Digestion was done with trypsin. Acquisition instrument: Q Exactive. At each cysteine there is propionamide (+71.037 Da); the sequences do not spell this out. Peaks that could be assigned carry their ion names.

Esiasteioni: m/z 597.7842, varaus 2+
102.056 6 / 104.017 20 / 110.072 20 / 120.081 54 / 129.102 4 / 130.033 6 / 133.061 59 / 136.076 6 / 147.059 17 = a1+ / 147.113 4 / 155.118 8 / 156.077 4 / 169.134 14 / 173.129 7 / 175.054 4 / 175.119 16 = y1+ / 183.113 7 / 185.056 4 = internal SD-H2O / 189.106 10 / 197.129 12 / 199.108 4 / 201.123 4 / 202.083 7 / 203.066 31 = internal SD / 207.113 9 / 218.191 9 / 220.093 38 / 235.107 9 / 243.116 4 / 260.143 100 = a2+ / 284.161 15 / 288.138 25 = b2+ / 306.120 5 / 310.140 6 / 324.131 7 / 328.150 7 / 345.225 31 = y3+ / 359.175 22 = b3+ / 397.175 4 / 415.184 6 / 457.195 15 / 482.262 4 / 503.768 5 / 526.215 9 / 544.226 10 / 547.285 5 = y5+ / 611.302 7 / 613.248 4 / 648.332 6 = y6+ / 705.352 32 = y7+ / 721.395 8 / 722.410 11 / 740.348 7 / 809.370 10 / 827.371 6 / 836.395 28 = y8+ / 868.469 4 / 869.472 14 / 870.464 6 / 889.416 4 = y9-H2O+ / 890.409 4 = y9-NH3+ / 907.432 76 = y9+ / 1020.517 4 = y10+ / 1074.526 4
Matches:
1. CIAMGTSDGLR 99%
Mods: only the fixed ones | Elemental formula: C47H83N15O17S2 | Error: +0.5 ppm | Observed mass: 1193.554 Da | Residues whose order the peaks leave open: S7-D8, G9-L10